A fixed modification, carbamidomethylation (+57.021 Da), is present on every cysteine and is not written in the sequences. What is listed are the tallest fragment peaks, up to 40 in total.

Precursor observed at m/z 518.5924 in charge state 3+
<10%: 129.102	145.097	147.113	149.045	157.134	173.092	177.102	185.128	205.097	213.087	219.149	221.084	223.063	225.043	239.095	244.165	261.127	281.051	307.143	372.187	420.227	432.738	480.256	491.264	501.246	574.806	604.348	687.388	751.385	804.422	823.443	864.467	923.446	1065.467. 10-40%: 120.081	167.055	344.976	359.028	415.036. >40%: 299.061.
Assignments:
480.256 y4
823.443 y6
574.806 y9^2
205.097 b2
177.102 a2
120.081 imm(F)
Candidate: GFSNPDLTK[+114.0429]TFGR, 0.90
Mods: a diglycine remnant of ubiquitin on K9
Formula: C68H104N20O22
Theoretical neutral mass: 1552.7634 Da
Matched intensity: 8%
Bond coverage: 4 of 12
Probable second peptide in the scan: TALM[+15.9949]LALCK (2+, m/z 518.78): y1 147.113, b2 173.092, y2 307.143, y3 420.227, y4 491.264, y5 604.348, y6 751.385, y7 864.467

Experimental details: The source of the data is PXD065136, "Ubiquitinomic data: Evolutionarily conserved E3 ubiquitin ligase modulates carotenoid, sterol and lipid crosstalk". The sample was prepared from Phaffia rhodozyma. Protein cleavage by trypsin. These are HCD spectra acquired on Q Exactive HF-X.